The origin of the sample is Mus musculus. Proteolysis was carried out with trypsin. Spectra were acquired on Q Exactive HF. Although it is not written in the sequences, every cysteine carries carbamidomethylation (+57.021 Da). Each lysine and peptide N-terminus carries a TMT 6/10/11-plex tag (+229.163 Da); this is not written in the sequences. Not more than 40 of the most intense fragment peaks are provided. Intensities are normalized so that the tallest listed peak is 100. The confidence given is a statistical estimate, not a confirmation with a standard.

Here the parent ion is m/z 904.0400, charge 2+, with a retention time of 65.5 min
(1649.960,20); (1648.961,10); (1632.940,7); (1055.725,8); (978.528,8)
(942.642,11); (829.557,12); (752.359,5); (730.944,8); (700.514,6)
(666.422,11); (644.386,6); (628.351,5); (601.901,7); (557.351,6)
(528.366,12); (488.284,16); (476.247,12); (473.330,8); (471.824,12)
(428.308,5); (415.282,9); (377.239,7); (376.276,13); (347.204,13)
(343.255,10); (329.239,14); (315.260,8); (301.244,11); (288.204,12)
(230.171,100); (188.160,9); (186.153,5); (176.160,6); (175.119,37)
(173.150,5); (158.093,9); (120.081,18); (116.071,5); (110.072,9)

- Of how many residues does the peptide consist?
  11 amino acid residues.

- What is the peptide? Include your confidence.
  LKELIFEETAR (near certain)

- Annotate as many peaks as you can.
  120.081 imm F, 158.093 y1-NH3, 175.119 y1, 230.171 whole tag, 315.260 a1, 343.255 b1, 347.204 y3, 476.247 y4, 528.366 b5++, 601.901 b6++, 666.422 b7++, 700.514 b2, 730.944 b8++, 752.359 y6, 829.557 b3, 942.642 b4, 978.528 y8, 1055.725 b5